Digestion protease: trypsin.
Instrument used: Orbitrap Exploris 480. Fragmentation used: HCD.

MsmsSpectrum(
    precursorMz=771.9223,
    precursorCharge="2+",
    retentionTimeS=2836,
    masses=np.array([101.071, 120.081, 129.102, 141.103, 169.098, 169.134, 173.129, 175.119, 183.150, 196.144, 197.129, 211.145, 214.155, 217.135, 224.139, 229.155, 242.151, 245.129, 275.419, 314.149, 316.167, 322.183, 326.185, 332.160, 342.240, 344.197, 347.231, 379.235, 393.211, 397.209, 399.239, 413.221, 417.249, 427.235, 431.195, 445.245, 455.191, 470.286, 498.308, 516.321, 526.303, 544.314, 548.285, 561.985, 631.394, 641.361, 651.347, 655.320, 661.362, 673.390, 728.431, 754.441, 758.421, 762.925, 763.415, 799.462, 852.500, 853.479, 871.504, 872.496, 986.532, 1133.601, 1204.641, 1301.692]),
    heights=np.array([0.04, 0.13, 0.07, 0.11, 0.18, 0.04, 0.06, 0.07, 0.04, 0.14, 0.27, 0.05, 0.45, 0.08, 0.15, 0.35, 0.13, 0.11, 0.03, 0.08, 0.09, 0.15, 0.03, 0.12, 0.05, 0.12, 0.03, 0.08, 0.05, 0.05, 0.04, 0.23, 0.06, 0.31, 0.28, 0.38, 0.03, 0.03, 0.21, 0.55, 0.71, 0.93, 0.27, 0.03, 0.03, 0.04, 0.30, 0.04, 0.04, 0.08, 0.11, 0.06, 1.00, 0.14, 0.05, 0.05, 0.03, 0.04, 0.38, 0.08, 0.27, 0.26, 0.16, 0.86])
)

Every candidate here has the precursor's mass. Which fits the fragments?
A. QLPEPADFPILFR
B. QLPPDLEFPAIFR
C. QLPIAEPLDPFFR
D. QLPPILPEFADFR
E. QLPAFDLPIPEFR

E, namely QLPAFDLPIPEFR.

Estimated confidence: firm, 99%
Peak labels: y1+ +R = 175.119; y2+ +F = 322.183; y4+ +PE = 548.285; y5+ +I = 661.362; y6+ +P = 758.421; y7+ +L = 871.504; y8+ +D = 986.532; y9+ +F = 1133.601; y10+ +A = 1204.641; y11+ +P = 1301.692; y11++ = 651.347; b2+ +QL = 242.151; b2-H2O+ = 224.139; b4-NH3+ = 393.211; a1+ = 101.071; a2+ = 214.155; precursor-H2O++ = 762.925; precursor-NH3++ = 763.415; int PA-CO = 141.103; int PA = 169.098; int LP-CO = 183.150; int LP = 211.145; int PAF = 316.167; int PAFD = 431.195; F immonium = 120.081